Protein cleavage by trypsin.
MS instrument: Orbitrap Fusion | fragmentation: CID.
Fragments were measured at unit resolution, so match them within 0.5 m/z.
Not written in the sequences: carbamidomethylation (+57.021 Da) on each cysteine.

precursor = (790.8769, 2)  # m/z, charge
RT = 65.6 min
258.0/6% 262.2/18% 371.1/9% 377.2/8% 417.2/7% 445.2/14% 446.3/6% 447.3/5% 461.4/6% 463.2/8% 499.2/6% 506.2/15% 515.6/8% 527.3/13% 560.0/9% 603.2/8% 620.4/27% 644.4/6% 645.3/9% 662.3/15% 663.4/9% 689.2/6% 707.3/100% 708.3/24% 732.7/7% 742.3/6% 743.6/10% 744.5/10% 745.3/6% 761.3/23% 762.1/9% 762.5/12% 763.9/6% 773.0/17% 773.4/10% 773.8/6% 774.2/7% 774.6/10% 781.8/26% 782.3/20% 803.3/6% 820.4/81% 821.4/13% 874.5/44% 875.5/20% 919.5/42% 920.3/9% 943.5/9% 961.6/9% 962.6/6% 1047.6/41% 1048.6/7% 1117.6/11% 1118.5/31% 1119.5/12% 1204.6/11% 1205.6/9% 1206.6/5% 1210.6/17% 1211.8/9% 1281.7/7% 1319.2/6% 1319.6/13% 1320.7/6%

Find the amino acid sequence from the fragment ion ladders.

The neutral mass is 1579.739 Da for the 2+ precursor at m/z 790.8769.

The y series goes from the C-terminus, and its starting value is water plus a proton (19.018):
y2 262.2: +243.2 = a gap that could be D + K/Q, or E + N, or G + W, or R + S
y3 377.2: +115.0 = D
y4 506.2: +129.0 = E
y5 620.4: +114.2 = N
y6 707.3: +86.9 = S
y7 820.4: +113.1 = L/I
y8 919.5: +99.1 = V
y9 1047.6: +128.1 = K/Q
y10 1210.6: +163.0 = Y
y11 1281.7: +71.1 = A
Difference between MH+ and the last y ion: 299.0 = a gap that could be L/I + W

With a proton (1.007) as the starting point, the b ladder from the N-terminus reads:
b(n) 371.1: +370.1 = a stretch that the mass alone does not identify
b(n) 662.3: +291.2 = a gap that could be C(+57.02) + M, or K/Q + Y
b(n) 761.3: +99.0 = V
b(n) 874.5: +113.2 = L/I
b(n) 961.6: +87.1 = S
b(n) 1204.6: +243.0 = a gap that could be D + K/Q, or E + N, or G + W, or R + S
b(n) 1319.6: +115.0 = D
Difference between MH+ less water and the last b ion: 243.1 = a gap that could be D + K/Q, or E + N, or G + W, or R + S

Combined: (299.0 Da)AY(K/Q)VLSNED(243.2 Da). These steps give only the mass of each gap. L = Leu or Ile.

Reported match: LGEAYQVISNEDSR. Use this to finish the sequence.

Gap 299.0 -> LGE (299.148)
Gap 243.2 -> SR (243.133)
The whole peptide comes to 1579.748 Da, against 1579.739 measured.

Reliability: confident
Peaks accounted for:
m/z 262.2: y(2)
m/z 371.1: b(4)
m/z 377.2: y(3)
m/z 506.2: y(4)
m/z 620.4: y(5)
m/z 644.4: b(6)-H2O
m/z 645.3: b(6)-NH3
m/z 662.3: b(6)
m/z 689.2: y(6)-H2O
m/z 707.3: y(6)
m/z 708.3: y(6) M+1
m/z 761.3: b(7)
m/z 781.8: precursor-H2O 2+
m/z 803.3: y(7)-NH3
m/z 820.4: y(7)
m/z 821.4: y(7) M+1
m/z 874.5: b(8)
m/z 875.5: b(8) M+1
m/z 919.5: y(8)
m/z 920.3: y(8) M+1
m/z 943.5: b(9)-H2O
m/z 961.6: b(9)
m/z 962.6: b(9) M+1
m/z 1047.6: y(9)
m/z 1048.6: y(9) M+1
m/z 1204.6: b(11)
m/z 1205.6: b(11) M+1
m/z 1210.6: y(10)
m/z 1211.8: y(10) M+1
m/z 1281.7: y(11)
m/z 1319.6: b(12)
m/z 1320.7: b(12) M+1